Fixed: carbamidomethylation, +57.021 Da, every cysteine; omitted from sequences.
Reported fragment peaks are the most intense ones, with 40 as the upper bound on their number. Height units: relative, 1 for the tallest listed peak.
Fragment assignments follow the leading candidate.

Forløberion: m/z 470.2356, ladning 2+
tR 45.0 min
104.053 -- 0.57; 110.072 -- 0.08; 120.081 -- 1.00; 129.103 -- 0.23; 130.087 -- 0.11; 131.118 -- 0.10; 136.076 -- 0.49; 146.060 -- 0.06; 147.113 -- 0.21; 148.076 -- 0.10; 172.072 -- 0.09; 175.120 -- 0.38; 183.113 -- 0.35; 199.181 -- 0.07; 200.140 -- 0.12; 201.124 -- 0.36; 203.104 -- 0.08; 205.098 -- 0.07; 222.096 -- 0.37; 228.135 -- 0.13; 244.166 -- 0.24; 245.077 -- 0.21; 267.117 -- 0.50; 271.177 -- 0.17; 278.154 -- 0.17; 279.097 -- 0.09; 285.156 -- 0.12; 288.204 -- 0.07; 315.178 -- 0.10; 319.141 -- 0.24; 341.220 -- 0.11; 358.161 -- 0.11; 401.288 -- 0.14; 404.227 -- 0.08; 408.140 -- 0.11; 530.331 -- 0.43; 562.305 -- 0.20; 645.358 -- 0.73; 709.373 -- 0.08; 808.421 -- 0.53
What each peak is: 104.05: imm M, 136.08: imm Y, 175.12: y1, 245.08: DE internal, 267.12: a2, 271.18: y2-NH3, 279.10: YD internal, 288.20: y2, 358.16: DEL internal, 401.29: y3, 408.14: YDE internal, 530.33: y4, 645.36: y5, 808.42: y6
Putative peptide: MYDELLR
Estimated confidence: almost certain
Elemental formula: C41H66N10O13S | Calculated mass: 938.4532 Da | Error: +3.7 ppm | Bond coverage: 6 of 6 | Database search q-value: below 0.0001 | Precursor neutral mass: 938.457 Da | Order not shown by the fragments: none

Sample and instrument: The enzyme used for digestion was trypsin. The measurements were made on Q Exactive.